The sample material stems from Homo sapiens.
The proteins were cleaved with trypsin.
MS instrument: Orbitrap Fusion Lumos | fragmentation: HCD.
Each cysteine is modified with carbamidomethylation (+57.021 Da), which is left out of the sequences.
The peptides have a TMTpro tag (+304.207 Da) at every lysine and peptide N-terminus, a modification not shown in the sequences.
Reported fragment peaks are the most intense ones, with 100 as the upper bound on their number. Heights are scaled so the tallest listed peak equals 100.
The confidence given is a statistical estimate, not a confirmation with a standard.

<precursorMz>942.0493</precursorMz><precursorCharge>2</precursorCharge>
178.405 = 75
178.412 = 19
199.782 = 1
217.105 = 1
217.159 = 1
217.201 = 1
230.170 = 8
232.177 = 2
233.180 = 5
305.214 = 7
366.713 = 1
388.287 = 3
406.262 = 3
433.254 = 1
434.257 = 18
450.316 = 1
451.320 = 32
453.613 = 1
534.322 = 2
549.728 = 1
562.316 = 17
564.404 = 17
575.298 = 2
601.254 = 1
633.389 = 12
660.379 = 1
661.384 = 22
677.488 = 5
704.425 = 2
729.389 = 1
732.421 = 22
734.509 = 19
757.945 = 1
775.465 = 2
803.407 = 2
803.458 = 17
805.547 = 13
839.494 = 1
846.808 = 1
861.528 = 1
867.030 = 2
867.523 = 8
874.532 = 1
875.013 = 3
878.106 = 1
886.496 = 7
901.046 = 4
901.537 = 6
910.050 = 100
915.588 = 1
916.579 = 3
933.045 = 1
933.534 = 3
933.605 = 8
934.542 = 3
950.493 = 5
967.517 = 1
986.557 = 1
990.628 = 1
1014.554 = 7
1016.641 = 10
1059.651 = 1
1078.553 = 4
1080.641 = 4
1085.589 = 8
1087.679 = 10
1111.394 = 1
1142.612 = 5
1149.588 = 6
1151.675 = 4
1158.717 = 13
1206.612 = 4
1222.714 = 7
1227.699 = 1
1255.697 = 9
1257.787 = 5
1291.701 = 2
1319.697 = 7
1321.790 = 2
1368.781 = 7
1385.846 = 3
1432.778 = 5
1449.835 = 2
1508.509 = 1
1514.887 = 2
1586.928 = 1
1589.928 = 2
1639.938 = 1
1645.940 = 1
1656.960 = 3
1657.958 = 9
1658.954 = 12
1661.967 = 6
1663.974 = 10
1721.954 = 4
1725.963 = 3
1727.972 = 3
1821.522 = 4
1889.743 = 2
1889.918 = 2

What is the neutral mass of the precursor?
Applying (m/z − 1.00728) × 2 yields 1882.084 Da.

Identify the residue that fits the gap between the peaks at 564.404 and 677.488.
The residue mass of leucine or isoleucine (L/I) is 113.084, which matches the gap of 113.084.

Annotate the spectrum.
y1 +K 451.32
y2 +L 564.40
y3 +L 677.49
y4 +G 734.51
y5 +A 805.55
y6 +Q 933.61
y7 +M(+15.99) 1080.64
y8 +A 1151.68
y9 +A 1222.71
y10 +V 1321.79
y11 +Q 1449.84
b1 +E 434.26
b2 +Q 562.32
b3 +V 661.38
b4 +A 732.42
b5 +A 803.46
b6 +M(+15.99) 950.49
b7 +Q 1078.55
b8 +A 1149.59
b9 +G 1206.61
b10 +L 1319.70
b11 +L 1432.78
y6-17 916.58
y7-64 1016.64
y8-64 1087.68
y9-64 1158.72
y10-64 1257.79
y11-64 1385.85
b6-64 886.50
b7-64 1014.55
b8-64 1085.59
b9-64 1142.61
b10-64 1255.70
b11-64 1368.78
a1 406.26
a2 534.32
a3 633.39
a4 704.43
a5 775.47
a10 1291.70
p-64(2+) 910.05
p-18(2+) 933.05
p-17(2+) 933.53
tag ion 305.21

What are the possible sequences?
{"EQVAAM(+15.99)QAGLLK": "99%"}

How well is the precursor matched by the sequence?
From the calculated m/z, 942.0494, an error of -0.1 ppm follows.